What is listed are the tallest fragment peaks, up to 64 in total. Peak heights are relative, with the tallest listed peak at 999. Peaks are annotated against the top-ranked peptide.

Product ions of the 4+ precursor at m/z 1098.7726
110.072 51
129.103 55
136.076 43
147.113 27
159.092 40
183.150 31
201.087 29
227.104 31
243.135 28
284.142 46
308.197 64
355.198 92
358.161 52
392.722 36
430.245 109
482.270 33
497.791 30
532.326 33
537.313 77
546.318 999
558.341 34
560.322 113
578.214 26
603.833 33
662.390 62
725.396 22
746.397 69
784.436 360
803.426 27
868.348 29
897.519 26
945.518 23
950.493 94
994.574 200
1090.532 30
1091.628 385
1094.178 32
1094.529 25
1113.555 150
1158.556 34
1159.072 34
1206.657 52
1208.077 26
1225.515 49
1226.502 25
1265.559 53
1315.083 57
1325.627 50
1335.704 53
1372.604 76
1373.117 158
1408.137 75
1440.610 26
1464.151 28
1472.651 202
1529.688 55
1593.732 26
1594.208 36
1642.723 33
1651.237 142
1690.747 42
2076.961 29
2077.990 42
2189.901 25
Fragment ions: 147.11: y1 +K; 430.25: y3 +PW; 558.34: y4 +K; 784.44: y6 +PE; 392.72: y6^2; 897.52: y7 +I; 994.57: y8 +P; 497.79: y8^2; 1091.63: y9 +P; 546.32: y9^2; 1206.66: y10 +D; 603.83: y10^2; 1335.70: y11 +E; 1158.56: y20^2; 560.32: b5; 746.40: b6 +W; 803.43: b7 +G; 950.49: b8 +F; 1113.56: b9 +Y; 1325.63: b11 +PD; 1690.75: b14 +SYD; 2076.96: b17 +TWV; 1265.56: b21^2; 1315.08: b22^2 +V; 1372.60: b23^2 +D; 1408.14: b24^2 +A; 1472.65: b25^2 +E; 1593.73: b27^2 +IE; 1651.24: b28^2 +D; 129.10: y1-18; 537.31: y9-18^2; 1464.15: b25-17^2; 1642.72: b28-17^2; 532.33: a5; 1094.53: p-17^4; 201.09: int AE; 227.10: int PE; 243.14: int EI; 284.14: int PW; 308.20: int PPI; 355.20: int PEK; 358.16: int IED; 578.21: int PDSYD; 662.39: int PPIPEK; 110.07: imm. H; 136.08: imm. Y; 159.09: imm. W; 1373.12: b23^2 isotope
ID: [Gln->pyro-Glu]-QVLVHWGFYPDSYDTWVHSNDVDAEIEDPPIPEKPWK (prob. 99%)
Calculated monoisotopic mass: 4391.0488 Da; Matched intensity: 90%; Bond coverage: 22 of 36; Measured neutral mass: 4391.061 Da; Stretches of unproven order: Q1-H5, P10-D11, S12-D14, T15-V17, H18-D21, P32-E33, P35-W36

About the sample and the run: Species: Homo sapiens. Digest: trypsin. Ions fragmented via HCD.